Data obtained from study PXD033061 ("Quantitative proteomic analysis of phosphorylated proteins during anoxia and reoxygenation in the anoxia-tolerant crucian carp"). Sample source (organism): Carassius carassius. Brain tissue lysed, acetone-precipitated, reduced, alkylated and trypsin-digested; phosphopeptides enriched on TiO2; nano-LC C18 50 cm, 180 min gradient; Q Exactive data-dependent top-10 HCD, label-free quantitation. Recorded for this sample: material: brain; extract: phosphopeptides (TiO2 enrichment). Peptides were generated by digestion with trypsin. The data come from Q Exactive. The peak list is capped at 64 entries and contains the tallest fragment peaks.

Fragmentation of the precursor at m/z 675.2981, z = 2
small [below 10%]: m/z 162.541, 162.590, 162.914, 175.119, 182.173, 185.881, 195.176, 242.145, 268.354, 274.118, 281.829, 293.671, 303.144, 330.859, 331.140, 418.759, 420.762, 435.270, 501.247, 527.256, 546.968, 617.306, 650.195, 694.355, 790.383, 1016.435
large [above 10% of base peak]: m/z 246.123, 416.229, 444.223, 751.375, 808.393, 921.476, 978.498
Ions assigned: 175.119 = y1 +R, 435.270 = y3 +FL, 694.355 = y6 +SGD, 751.375 = y7 +G, 808.393 = y8 +G, 921.476 = y9 +L, 978.498 = y10 +G, 790.383 = y8-H2O, 274.118 = b3-H3PO4, 331.140 = b4-H3PO4, 444.223 = b5-H3PO4, 501.247 = b6-H3PO4
Rank 1: GS[Phospho]FGLGGSGDFLR (confidence 0.99)
Modified residues: phosphorylation on S2
Elemental formula: C56H85N16O21P
Share of listed intensity explained: 73%
Backbone bonds with an ion: 7 of 12
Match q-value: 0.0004